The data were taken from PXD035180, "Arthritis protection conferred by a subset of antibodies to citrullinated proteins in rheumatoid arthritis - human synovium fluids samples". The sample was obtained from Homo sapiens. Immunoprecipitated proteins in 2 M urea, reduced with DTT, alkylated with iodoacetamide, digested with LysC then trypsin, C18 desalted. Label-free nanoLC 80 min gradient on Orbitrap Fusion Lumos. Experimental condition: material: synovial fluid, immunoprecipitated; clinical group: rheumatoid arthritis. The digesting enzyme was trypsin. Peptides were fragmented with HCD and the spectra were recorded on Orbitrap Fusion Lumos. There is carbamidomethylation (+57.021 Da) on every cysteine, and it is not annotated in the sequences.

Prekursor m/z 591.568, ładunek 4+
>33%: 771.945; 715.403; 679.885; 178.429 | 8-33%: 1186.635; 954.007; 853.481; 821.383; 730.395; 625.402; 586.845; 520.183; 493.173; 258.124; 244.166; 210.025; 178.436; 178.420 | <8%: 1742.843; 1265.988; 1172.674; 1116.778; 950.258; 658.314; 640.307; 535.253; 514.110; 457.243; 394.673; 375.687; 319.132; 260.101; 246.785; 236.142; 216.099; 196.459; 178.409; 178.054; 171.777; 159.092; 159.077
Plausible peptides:
1. ASQGISNYLAWYQQKPGKVPK [90%]
Calculated mass: 2362.2434 Da
Share of listed intensity explained: 55%
Cleavages seen: 9 of 20
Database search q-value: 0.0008
Species: Homo sapiens
Annotation: y2 244.17 | y6 625.40 | y10 1172.67 | y10^2 586.85 | y11^2 679.89 | y12^2 715.40 | y13^2 771.95 | y14^2 853.48 | y16^2 954.01 | b2 159.08 | b5 457.24 | b7 658.31 | b8 821.38 | b7-H2O 640.31 | internal-SQ 216.10 | internal-AW 258.12 | imm(W) 159.09